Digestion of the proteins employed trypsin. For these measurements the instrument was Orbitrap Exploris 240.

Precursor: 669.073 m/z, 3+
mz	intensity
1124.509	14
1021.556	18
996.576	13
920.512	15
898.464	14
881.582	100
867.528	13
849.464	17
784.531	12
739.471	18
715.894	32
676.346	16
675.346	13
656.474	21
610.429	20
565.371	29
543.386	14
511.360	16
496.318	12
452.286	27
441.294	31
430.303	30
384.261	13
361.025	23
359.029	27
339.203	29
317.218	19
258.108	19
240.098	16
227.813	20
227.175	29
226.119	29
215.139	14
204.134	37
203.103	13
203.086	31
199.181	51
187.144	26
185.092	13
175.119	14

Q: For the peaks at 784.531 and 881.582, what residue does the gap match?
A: Delta = 97.051; match: proline (P) (residue mass 97.053).

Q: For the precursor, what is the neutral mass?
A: 2004.197 Da, from (m/z − 1.00728) × 3.

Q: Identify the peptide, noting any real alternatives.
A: {"ILKGVVEQEQPQLILLGK": 0.99}

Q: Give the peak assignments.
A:
199.181	a2
204.134	y2
226.119	internal QP
227.175	b2
240.098	internal EQ-H2O
258.108	internal EQ
317.218	y3
339.203	internal PQL
384.261	internal KGVV
430.303	y4
441.294	y8²⁺
452.286	internal PQLI
511.360	b5
543.386	y5
565.371	internal PQLIL
610.429	b6
656.474	y6
739.471	b7
784.531	y7
867.528	b8
881.582	y8
996.576	b9

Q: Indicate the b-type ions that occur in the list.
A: b2, b5, b6, b7, b8 and b9.

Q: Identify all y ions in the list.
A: y2, y3, y4, y5, y6, y7 and y8.

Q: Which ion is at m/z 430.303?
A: m/z 430.303: y4, the last 4 residues (LLGK), charge 1+.